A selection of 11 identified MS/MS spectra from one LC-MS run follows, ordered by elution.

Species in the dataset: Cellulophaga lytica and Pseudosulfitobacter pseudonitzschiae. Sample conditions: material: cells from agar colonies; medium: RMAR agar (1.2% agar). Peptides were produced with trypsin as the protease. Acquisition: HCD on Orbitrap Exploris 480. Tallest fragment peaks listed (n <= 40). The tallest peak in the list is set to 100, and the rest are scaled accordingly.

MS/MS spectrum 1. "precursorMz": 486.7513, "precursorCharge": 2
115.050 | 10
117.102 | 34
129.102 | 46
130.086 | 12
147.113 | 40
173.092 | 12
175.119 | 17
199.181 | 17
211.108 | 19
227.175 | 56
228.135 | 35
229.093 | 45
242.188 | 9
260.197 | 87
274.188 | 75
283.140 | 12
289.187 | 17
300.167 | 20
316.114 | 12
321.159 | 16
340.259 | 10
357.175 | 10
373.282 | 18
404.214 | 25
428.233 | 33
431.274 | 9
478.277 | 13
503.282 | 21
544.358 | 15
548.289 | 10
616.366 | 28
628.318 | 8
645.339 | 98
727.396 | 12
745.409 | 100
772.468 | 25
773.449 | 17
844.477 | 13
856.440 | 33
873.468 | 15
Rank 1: GGNVPNLC[+71.0371]K (prob. 90%)
From protein: Pyridoxine 5'-phosphate synthase (pdxJ, F0RD62)
Protein's organism: Cellulophaga lytica
Precursor neutral mass: 971.488 Da
Matched peaks:
115.050 → b2
129.102 → y1-H2O
130.086 → y1-NH3
147.113 → y1
229.093 → b3
321.159 → y2
548.289 → y4
628.318 → y5-NH3
645.339 → y5
Probably mixed in: VQELVDAAK, 2+, precursor 486.77. Ions: b2 228.135, y3 289.187, b3 357.175, y4 404.214, y5 503.282, y6 616.366, y7 745.409, y8 873.468

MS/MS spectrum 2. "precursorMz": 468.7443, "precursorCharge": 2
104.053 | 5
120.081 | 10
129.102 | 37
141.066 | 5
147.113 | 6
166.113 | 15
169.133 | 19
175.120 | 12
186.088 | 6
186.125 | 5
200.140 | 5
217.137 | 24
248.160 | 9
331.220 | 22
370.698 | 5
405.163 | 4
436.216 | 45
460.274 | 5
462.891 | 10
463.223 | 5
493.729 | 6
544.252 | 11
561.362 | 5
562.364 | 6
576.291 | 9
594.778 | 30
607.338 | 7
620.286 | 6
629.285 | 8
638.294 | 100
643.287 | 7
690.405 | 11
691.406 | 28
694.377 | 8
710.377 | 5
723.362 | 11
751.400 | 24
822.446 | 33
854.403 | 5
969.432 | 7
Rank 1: GGAGSFAELK (prob. 99%)
PTMs: none
Formula: C41H65N11O14
Theoretical neutral mass: 935.4712 Da
Precursor mass error: +3.0 ppm
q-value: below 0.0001
From protein: DUF4270 domain-containing protein (Celly_1049, F0RES3)
Protein's organism: Cellulophaga lytica
Precursor neutral mass: 935.474 Da
Matched peaks:
120.081 → immonium F
129.102 → y1-H2O
147.113 → y1
186.088 → b3
460.274 → y4
694.377 → y6
751.400 → y7

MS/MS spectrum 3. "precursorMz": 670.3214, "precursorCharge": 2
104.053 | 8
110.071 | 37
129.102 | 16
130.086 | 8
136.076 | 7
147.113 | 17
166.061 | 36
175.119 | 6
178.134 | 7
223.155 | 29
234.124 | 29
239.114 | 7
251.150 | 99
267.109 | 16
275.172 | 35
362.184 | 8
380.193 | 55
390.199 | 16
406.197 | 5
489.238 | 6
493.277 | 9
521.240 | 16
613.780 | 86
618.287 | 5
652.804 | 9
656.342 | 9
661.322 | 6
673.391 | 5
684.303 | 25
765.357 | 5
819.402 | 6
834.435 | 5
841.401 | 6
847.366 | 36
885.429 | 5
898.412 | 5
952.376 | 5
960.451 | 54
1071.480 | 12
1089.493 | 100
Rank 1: LHELYYMDGAK (prob. 99%)
PTMs: none
Formula: C61H90N14O18S
Theoretical neutral mass: 1338.6278 Da
Precursor mass error: +0.3 ppm
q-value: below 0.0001
From protein: Fumarate reductase/succinate dehydrogenase flavoprotein domain protein (Celly_2588, F0RIR1)
Protein's organism: Cellulophaga lytica
Precursor neutral mass: 1338.628 Da
Matched peaks:
104.053 → immonium M
110.071 → immonium H
129.102 → y1-H2O
130.086 → y1-NH3
136.076 → immonium Y
147.113 → y1
223.155 → a2
239.114 → internal-HE-CO
251.150 → b2
267.109 → internal-HE
275.172 → y3
362.184 → b3-H2O
380.193 → b3
390.199 → y4
406.197 → internal-ELY
493.277 → b4
521.240 → y5
613.780 → y10^2+
656.342 → b5
661.322 → p-H2O^2+
684.303 → y6
819.402 → b6
847.366 → y7
960.451 → y8
1071.480 → y9-H2O
1089.493 → y9

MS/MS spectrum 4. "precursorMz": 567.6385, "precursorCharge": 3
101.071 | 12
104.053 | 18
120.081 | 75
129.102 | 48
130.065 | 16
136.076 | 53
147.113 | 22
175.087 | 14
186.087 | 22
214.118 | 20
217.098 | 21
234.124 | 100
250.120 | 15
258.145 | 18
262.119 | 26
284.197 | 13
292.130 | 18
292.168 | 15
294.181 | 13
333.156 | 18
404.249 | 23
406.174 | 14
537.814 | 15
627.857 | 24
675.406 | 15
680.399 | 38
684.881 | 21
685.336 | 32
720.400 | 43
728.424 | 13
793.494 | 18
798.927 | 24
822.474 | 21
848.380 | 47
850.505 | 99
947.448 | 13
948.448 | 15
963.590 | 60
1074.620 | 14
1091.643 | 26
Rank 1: NFANYQLGLIYKEK (prob. 99%)
PTMs: none
Formula: C80H121N19O22
Theoretical neutral mass: 1699.8934 Da
Precursor mass error: +0.2 ppm
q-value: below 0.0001
From protein: TPR domain protein (Celly_1384, F0RHU7)
Protein's organism: Cellulophaga lytica
Precursor neutral mass: 1699.894 Da
Matched peaks:
101.071 → immonium Q
120.081 → immonium F
129.102 → y1-H2O
136.076 → immonium Y
147.113 → y1
186.087 → internal-AN
234.124 → a2
258.145 → y2-H2O
262.119 → b2
284.197 → internal-LGL
292.130 → internal-YQ
292.168 → internal-YK
333.156 → b3
404.249 → y3
406.174 → internal-NYQ
537.814 → y9-NH3^2+
627.857 → y10^2+
680.399 → y5
684.881 → y11^2+
720.400 → y12^2+
850.505 → y7
963.590 → y8
1074.620 → y9-NH3
1091.643 → y9

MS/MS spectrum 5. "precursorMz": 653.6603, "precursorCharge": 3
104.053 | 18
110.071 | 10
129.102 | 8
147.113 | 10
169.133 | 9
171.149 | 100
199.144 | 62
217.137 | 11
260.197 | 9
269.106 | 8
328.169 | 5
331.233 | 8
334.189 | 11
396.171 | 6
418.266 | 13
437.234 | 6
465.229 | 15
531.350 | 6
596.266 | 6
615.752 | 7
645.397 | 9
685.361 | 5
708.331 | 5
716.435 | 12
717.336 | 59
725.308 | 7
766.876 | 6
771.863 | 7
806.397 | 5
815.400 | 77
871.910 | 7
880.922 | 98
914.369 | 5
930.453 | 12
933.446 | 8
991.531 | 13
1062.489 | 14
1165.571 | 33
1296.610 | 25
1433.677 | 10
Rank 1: VVMPVHMC[+71.0371]GSMANLSALK (prob. 90%)
From protein: Glutamine--scyllo-inositol transaminase (Celly_3038, F0RDB3)
Protein's organism: Cellulophaga lytica
Precursor neutral mass: 1957.959 Da
Matched peaks:
104.053 → immonium M
110.071 → immonium H
129.102 → y1-H2O
147.113 → y1
171.149 → a2
199.144 → b2
260.197 → y2
269.106 → internal-HM
328.169 → internal-VMP
331.233 → y3
334.189 → internal-PVH
418.266 → y4
465.229 → internal-MPVH
531.350 → y5
645.397 → y6
708.331 → y13-H2O^2+
716.435 → y7
717.336 → y13^2+
766.876 → y14^2+
806.397 → y15-H2O^2+
815.400 → y15^2+
871.910 → y16-H2O^2+
880.922 → y16^2+
930.453 → y17^2+
991.531 → y10
1165.571 → y11
1296.610 → y12
1433.677 → y13

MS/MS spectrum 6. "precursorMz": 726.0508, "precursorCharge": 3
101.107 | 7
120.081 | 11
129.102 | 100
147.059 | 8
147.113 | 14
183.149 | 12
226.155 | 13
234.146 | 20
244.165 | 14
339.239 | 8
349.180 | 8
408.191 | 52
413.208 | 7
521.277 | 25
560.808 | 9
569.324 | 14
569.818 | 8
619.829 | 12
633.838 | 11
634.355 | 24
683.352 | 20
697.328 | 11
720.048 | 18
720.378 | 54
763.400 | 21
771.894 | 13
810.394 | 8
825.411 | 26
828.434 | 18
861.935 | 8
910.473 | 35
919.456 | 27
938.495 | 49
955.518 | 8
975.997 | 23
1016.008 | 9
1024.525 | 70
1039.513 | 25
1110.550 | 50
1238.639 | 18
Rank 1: KPIDENQLKAEFEIIC[+71.0371]SK (prob. 90%)
From protein: Response regulator receiver protein (Celly_3116, F0RDX8)
Protein's organism: Cellulophaga lytica
Precursor neutral mass: 2175.131 Da
Matched peaks:
101.107 → a1
120.081 → immonium F
129.102 → y1-H2O
147.113 → y1
226.155 → b2
234.146 → y2
339.239 → b3
349.180 → b6^2+
408.191 → y3
413.208 → b7^2+
521.277 → y4
560.808 → b10-NH3^2+
569.324 → b10^2+
619.829 → y10^2+
633.838 → b11^2+
634.355 → y5
683.352 → y17^3+
720.048 → p-H2O^3+
720.378 → p-NH3^3+
763.400 → y6
771.894 → b13^2+
825.411 → b7
828.434 → b14^2+
861.935 → y14^2+
910.473 → y7
919.456 → y15^2+
938.495 → b8
975.997 → y16^2+
1016.008 → y17-NH3^2+
1024.525 → y17^2+
1039.513 → y8
1110.550 → y9
1238.639 → y10

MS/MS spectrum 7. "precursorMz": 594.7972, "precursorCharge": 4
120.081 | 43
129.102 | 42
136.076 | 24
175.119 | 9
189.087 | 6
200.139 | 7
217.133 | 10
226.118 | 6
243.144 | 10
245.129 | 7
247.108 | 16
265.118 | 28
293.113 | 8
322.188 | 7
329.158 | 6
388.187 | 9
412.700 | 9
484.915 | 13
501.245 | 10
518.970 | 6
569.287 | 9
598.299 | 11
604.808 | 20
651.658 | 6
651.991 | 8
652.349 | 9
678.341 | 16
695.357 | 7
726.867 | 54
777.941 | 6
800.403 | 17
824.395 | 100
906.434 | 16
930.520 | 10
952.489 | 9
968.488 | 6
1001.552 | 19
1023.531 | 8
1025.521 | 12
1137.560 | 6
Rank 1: EYLENKFPFANAKPEFFER (prob. 99%)
PTMs: none
Formula: C113H158N26O31
Theoretical neutral mass: 2375.1586 Da
Precursor mass error: +0.4 ppm
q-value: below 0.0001
From protein: GTP cyclohydrolase (Celly_2723, F0RAH7)
Protein's organism: Cellulophaga lytica
Precursor neutral mass: 2375.160 Da
Matched peaks:
120.081 → immonium F
136.076 → immonium Y
175.119 → y1
200.139 → internal-AK
217.133 → internal-FP-CO
226.118 → y3^2+
243.144 → internal-NK
245.129 → internal-FP
265.118 → a2
293.113 → b2
388.187 → b3-H2O
412.700 → y6^2+
484.915 → y12^3+
501.245 → internal-PFANA
569.287 → y9^2+
598.299 → y4
604.808 → y10^2+
678.341 → y11^2+
695.357 → y17^3+
726.867 → y12^2+
800.403 → y13^2+
824.395 → y6
906.434 → b7-H2O
952.489 → y7
1023.531 → y8
1137.560 → y9

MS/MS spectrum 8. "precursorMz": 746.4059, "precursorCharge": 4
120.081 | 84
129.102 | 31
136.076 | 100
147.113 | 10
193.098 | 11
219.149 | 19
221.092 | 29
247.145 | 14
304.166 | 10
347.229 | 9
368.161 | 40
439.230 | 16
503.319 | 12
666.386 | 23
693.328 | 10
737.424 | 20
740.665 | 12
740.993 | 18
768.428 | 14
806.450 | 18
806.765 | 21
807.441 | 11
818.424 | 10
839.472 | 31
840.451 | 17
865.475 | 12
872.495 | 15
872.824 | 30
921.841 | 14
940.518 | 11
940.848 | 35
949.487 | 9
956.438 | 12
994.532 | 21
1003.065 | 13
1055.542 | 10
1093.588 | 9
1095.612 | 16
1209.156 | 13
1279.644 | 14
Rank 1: YGFVVDLNANKIQIKDAVEQAYGVTVK (prob. 99%)
PTMs: none
Formula: C136H216N34O41
Theoretical neutral mass: 2981.5862 Da
Precursor mass error: +2.8 ppm
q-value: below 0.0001
From protein: Large ribosomal subunit protein uL23 (rplW, F0REZ4)
Protein's organism: Cellulophaga lytica
Precursor neutral mass: 2981.594 Da
Matched peaks:
120.081 → immonium F
129.102 → y1-H2O
136.076 → immonium Y
147.113 → y1
193.098 → a2
219.149 → internal-FV-CO
221.092 → b2
247.145 → internal-FV
304.166 → internal-GFV
347.229 → y3
368.161 → b3
503.319 → y5
666.386 → y6
737.424 → y7
806.450 → y22^3+
839.472 → y23^3+
865.475 → y8
872.495 → y24^3+
872.824 → y24^3+ 13C
940.518 → y26^3+
940.848 → y26^3+ 13C
994.532 → y9
1093.588 → y10
1209.156 → y22^2+
1279.644 → y12

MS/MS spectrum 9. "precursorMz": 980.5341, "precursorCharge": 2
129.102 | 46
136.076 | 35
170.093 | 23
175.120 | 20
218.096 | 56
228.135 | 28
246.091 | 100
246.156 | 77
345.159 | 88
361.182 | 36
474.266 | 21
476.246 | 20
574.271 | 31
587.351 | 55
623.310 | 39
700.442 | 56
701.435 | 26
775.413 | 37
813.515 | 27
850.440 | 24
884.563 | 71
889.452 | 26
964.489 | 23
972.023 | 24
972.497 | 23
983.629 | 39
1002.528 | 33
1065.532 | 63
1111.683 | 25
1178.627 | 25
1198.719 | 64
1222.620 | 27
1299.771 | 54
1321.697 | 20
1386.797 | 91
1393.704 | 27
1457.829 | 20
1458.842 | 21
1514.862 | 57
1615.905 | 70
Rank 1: NMVTGASTSQVAIILIDAR (prob. 99%)
PTMs: none
Formula: C83H146N24O28S
Theoretical neutral mass: 1959.0459 Da
Precursor mass error: +3.9 ppm
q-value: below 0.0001
From protein: sulfate adenylyltransferase (Celly_1971, F0RD92)
Protein's organism: Cellulophaga lytica
Precursor neutral mass: 1959.054 Da
Matched peaks:
175.120 → y1
218.096 → a2
228.135 → internal-QV
246.091 → b2
246.156 → y2
345.159 → b3
361.182 → y3
474.266 → y4
574.271 → b6
587.351 → y5
700.442 → y6
813.515 → y7
884.563 → y8
972.023 → p-NH3^2+
983.629 → y9
1111.683 → y10
1198.719 → y11
1299.771 → y12
1386.797 → y13
1457.829 → y14
1458.842 → y14 13C
1514.862 → y15
1615.905 → y16
Probably mixed in: NKYNAAINLYGVQVNTITNNIFNNTK, 3+, precursor 981.18. Ions: y4 476.246, b7 775.413, y7 850.440, b8 889.452, y8 964.489, y9 1065.532, b11 1222.620, b12 1321.697, y12 1393.704

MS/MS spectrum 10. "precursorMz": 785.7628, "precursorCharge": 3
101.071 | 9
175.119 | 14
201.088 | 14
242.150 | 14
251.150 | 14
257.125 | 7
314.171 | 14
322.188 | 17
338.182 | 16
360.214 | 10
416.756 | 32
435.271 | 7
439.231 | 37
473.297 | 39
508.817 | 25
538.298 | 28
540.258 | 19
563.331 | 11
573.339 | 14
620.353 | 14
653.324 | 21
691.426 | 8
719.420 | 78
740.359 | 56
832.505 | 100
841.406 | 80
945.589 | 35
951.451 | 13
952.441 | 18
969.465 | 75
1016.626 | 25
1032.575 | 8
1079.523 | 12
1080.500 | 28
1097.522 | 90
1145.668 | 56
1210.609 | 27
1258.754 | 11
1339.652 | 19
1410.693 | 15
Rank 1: IHAIGAGVLLAEIQQTSDVTYR (prob. 99%)
PTMs: none
Formula: C104H171N29O33
Theoretical neutral mass: 2354.2594 Da
Precursor mass error: +3.0 ppm
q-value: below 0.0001
From protein: Phosphohexomutase (Celly_0511, F0RA17)
Protein's organism: Cellulophaga lytica
Precursor neutral mass: 2354.267 Da
Matched peaks:
101.071 → immonium Q
175.119 → y1
201.088 → internal-AE
242.150 → internal-IQ
251.150 → b2
257.125 → internal-QQ
314.171 → internal-LAE
322.188 → b3
338.182 → y2
360.214 → b8^2+
416.756 → b9^2+
435.271 → b4
439.231 → y3
473.297 → b10^2+
508.817 → b11^2+
538.298 → y4
540.258 → y9-H2O^2+
563.331 → b6
573.339 → b12^2+
620.353 → b7
653.324 → y5
691.426 → a8
719.420 → b8
740.359 → y6
832.505 → b9
841.406 → y7
945.589 → b10
951.451 → y8-H2O
952.441 → y8-NH3
969.465 → y8
1016.626 → b11
1079.523 → y9-H2O
1080.500 → y9-NH3
1097.522 → y9
1145.668 → b12
1210.609 → y10
1258.754 → b13
1339.652 → y11
1410.693 → y12

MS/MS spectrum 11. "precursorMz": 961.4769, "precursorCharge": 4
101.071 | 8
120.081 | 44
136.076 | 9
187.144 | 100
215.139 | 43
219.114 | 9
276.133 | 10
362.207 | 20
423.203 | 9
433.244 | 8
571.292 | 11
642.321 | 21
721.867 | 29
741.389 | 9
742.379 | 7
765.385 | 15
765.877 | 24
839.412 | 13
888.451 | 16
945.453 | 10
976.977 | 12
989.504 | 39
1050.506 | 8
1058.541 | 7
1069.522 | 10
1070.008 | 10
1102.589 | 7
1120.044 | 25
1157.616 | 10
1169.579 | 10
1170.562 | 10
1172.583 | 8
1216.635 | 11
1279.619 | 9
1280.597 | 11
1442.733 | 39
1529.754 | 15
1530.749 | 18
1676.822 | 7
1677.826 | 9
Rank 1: TIFAAGNDDLRPVMSGVFFQFSPENLTFVATDAHK (prob. 90%)
PTMs: none
Formula: C175H260N44O52S
Theoretical neutral mass: 3841.8774 Da
Precursor mass error: +0.3 ppm
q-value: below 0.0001
From protein: Beta sliding clamp (Celly_3202, F0REK4)
Protein's organism: Cellulophaga lytica
Precursor neutral mass: 3841.878 Da
Matched peaks:
101.071 → immonium Q
120.081 → immonium F
187.144 → a2
215.139 → b2
219.114 → internal-FA
276.133 → internal-FQ
362.207 → b3
423.203 → internal-FFQ
433.244 → b4
571.292 → internal-PVMSGV
642.321 → y6
721.867 → y13^2+
741.389 → y7
742.379 → b14-H2O^2+
765.385 → y14^2+
888.451 → y8
989.504 → y9
1102.589 → y10
1216.635 → y11
1442.733 → y13
1529.754 → y14
1530.749 → y14 13C
1676.822 → y15
1677.826 → y15 13C